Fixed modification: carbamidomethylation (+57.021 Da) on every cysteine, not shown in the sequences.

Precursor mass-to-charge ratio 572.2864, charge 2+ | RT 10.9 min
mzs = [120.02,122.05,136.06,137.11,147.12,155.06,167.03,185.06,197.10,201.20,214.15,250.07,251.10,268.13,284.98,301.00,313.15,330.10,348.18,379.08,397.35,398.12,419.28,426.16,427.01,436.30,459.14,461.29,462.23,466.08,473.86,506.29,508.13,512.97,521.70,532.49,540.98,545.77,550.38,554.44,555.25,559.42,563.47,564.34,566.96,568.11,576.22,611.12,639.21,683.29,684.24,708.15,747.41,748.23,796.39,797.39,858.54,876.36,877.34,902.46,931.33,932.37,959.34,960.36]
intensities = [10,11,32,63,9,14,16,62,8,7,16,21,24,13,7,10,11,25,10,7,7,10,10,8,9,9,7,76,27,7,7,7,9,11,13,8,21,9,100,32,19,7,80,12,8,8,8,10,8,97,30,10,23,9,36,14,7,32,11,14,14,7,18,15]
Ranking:
1. TR[Label:13C(6)15N(4)]EGNDLYR[Label:13C(6)15N(4)]	99%
Chemical formula: C34[13C]12H74N8[15N]8O17
Precursor mass error: -0.1 ppm
Bond coverage: 7 of 8
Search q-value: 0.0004
Organism: Saccharomyces cerevisiae
Observed mass: 1142.558 Da
Peak annotations: imm. Y = 136.06 | y1-H2O = 167.03 | y1 = 185.06 | b2-H2O = 250.07 | b2-NH3 = 251.10 | b2 = 268.13 | y2-H2O = 330.10 | y2 = 348.18 | b3-H2O = 379.08 | b3 = 397.35 | a4 = 426.16 | b4-H2O = 436.30 | y3 = 461.29 | y3 M+1 = 462.23 | y8^2 = 521.70 | y4-NH3 = 559.42 | precursor-H2O^2 = 563.47 | y4 = 576.22 | b6 = 683.29 | b6 M+1 = 684.24 | y6 = 747.41 | y6 M+1 = 748.23 | b7 = 796.39 | b7 M+1 = 797.39 | y7-H2O = 858.54 | y7 = 876.36 | y7 M+1 = 877.34 | b8 = 959.34

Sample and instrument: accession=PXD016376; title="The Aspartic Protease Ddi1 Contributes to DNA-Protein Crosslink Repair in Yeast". The sample was taken from Saccharomyces cerevisiae. The sample: material: chromatin fraction. Proteins were digested with trypsin. Which instrument and fragmentation? Orbitrap Fusion and HCD. MS2 resolution: low (0.5 m/z tolerance).